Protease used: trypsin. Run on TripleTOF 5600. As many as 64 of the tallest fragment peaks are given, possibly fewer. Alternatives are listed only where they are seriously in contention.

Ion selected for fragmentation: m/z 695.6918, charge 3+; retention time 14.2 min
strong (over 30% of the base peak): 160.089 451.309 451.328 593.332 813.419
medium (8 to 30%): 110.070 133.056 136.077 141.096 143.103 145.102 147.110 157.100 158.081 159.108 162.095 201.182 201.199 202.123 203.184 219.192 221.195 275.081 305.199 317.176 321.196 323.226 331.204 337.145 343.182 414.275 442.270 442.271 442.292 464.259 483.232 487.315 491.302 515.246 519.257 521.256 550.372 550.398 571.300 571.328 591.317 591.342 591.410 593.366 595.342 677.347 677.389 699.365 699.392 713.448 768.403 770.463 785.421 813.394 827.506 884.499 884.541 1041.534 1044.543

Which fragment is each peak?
[(110.070, "imm H"), (136.077, "imm Y"), (414.275, "a(1)"), (442.271, "b(1)"), (699.365, "b(3)"), (713.448, "y(3)"), (770.463, "y(4)"), (785.421, "a(4)"), (813.394, "y(12)-H2O++"), (813.419, "b(4)"), (827.506, "y(5)"), (884.499, "y(6)"), (1041.534, "b(6)"), (1044.543, "y(7)")]

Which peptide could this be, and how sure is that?
[iTRAQ8plex]-HEQNIDC[Carbamidomethyl]GGGYVK[iTRAQ8plex]
Est. probability: 99%
Other candidates: n/a

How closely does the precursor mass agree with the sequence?
The calculated m/z is 695.6930, so the error is -1.7 ppm.

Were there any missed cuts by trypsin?
No, none.